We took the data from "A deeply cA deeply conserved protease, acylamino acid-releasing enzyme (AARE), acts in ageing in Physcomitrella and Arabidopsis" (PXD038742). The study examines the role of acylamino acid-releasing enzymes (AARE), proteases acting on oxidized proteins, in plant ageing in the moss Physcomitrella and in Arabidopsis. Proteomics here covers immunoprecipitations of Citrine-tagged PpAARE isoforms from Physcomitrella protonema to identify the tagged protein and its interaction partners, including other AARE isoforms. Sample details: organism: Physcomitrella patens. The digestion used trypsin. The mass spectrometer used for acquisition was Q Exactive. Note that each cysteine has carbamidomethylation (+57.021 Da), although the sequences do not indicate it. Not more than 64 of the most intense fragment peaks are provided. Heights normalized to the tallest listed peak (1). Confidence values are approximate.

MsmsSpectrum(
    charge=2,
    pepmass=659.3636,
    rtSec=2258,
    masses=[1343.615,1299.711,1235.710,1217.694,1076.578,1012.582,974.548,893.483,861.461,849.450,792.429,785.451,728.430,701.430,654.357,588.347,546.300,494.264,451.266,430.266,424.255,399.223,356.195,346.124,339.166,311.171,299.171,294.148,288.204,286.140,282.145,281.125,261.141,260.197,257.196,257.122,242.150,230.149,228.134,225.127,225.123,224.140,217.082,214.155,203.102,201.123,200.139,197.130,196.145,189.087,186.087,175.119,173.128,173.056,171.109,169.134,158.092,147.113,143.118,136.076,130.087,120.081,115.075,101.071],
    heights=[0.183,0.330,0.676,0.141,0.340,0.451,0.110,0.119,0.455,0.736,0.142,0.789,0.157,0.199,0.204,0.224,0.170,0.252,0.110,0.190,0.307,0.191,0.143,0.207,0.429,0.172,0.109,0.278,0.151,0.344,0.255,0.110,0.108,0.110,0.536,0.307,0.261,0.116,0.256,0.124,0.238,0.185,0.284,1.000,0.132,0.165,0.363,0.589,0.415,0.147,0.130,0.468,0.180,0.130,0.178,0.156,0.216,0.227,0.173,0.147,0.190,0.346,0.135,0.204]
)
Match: QIGGIGGLQSLM(+15.99)K
How sure: 0.99
Error: +0.3 ppm
Share of listed intensity explained: 42%
Precursor neutral mass: 1316.713 Da
Order not fixed by the main ion series: Q1-I2, G7-Q9, S10-L11
Peaks accounted for:
- a1, 101.071
- y1-17, 130.087
- y1, 147.113
- a2, 214.155
- b2-18, 224.140
- b2-17, 225.123
- int IGG, 228.134
- y2-64, 230.149
- b2, 242.150
- b3-17, 282.145
- y2, 294.148
- b3, 299.171
- b4-17, 339.166
- b4, 356.195
- y4-64, 430.266
- b5-18, 451.266
- y4, 494.264
- y7-64, 728.430
- y8-64, 785.451
- y7, 792.429
- y8, 849.450
- b10-18, 893.483
- y11-64, 1012.582
- y11, 1076.578
Probable second peptide in the scan: SEEICLSGGLVR/2 at m/z 660.34, with y1 175.119, b2 217.082, b3 346.124, y6 588.347, y7 701.430, y8 861.461, y9 974.548